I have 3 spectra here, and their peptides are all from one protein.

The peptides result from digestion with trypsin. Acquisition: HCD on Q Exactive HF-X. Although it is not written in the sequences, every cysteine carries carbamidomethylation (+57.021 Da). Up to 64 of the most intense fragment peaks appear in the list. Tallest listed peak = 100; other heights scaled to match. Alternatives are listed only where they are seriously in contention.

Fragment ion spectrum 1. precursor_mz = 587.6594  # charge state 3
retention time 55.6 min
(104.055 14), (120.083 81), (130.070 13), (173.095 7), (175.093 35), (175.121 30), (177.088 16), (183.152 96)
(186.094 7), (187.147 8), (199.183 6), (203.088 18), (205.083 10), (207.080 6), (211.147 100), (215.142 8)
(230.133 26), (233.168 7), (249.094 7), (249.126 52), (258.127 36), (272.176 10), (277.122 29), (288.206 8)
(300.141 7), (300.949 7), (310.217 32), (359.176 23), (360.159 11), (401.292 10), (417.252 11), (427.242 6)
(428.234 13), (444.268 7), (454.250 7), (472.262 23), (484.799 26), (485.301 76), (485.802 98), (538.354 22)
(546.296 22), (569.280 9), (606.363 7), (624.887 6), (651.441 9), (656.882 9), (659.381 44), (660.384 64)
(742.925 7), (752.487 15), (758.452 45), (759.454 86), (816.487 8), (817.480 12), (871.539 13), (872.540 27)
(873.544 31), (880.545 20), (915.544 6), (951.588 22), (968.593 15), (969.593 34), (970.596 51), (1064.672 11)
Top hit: FETATM(ox)LAQTIHLLR, 99%
Peak assignments: 175.121 = y1 | 288.206 = y2 | 401.292 = y3 | 538.354 = y4 | 651.441 = y5 | 752.487 = y6 | 880.545 = y7 | 951.588 = y8 | 1064.672 = y9 | 606.363 = y10 2+ | 656.882 = y11 2+ | 742.925 = y13 2+ | 277.122 = b2 | 624.887 = y11-CH4SO 2+ | 360.159 = b3-H2O | 249.126 = a2 | 104.055 = immonium M | 120.083 = immonium F

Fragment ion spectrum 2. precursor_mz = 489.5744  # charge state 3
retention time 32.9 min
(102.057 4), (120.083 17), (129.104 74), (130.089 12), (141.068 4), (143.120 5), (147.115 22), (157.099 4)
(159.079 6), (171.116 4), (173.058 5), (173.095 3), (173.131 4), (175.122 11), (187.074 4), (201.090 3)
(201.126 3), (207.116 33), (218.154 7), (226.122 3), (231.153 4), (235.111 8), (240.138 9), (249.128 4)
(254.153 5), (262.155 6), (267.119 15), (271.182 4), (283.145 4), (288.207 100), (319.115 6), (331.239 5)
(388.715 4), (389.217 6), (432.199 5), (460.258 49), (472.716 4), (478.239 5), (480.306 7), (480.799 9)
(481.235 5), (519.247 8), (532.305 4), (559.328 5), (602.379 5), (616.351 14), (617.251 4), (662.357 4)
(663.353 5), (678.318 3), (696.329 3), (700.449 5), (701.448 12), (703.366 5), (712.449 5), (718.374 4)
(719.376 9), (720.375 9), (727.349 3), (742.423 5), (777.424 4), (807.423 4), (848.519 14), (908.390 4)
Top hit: SFKDSNGDGVGDLR, 99%
Peak assignments: 175.122 = y1 | 288.207 = y2 | 460.258 = y4 | 559.328 = y5 | 616.351 = y6 | 235.111 = b2 | 478.239 = b4 | 908.390 = b9 | 271.182 = y2-NH3 | 207.116 = a2 | 120.083 = immonium F

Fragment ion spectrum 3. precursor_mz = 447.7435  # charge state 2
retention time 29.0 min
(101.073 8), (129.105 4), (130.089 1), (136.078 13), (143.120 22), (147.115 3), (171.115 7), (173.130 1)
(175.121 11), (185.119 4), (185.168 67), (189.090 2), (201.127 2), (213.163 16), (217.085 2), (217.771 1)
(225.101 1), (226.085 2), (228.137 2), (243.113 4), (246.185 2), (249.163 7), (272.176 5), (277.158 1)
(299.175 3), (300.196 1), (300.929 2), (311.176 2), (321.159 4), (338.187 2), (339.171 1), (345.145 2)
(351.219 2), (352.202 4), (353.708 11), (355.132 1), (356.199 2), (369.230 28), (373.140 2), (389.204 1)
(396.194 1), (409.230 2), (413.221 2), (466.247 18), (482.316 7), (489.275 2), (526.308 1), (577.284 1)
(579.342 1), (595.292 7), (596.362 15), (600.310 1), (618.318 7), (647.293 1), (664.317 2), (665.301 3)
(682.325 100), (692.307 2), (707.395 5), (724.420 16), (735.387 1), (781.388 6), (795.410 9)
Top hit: VISEGAYR, 99%
Peak assignments: 175.121 = y1 | 338.187 = y2 | 409.230 = y3 | 466.247 = y4 | 595.292 = y5 | 682.325 = y6 | 795.410 = y7 | 213.163 = b2 | 300.196 = b3 | 321.159 = y2-NH3 | 577.284 = y5-H2O | 664.317 = y6-H2O | 665.301 = y6-NH3 | 389.204 = y7-H2O 2+ | 185.168 = a2 | 173.130 = int. IS-CO | 189.090 = int. SE-CO | 201.127 = int. IS | 217.085 = int. SE | 345.145 = int. SEGA | 136.078 = immonium Y
Probable co-eluting peptide: AVQNLPPR, 2+, precursor 447.77. Ions: 171.115 = b2 | 272.176 = y2 | 299.175 = b3 | 369.230 = y3 | 413.221 = b4 | 482.316 = y4 | 526.308 = b5 | 596.362 = y5 | 724.420 = y6

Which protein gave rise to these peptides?
Alpha,alpha-phosphotrehalase (treC, A0A7Z8D0K5, Carnobacterium divergens).

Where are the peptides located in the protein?
SFKDSNGDGVGDLR (16-29), FETATMLAQTIHLLR (340-354), VISEGAYR (469-476).

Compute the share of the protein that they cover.
Of 551 residues, they cover 37 (7%).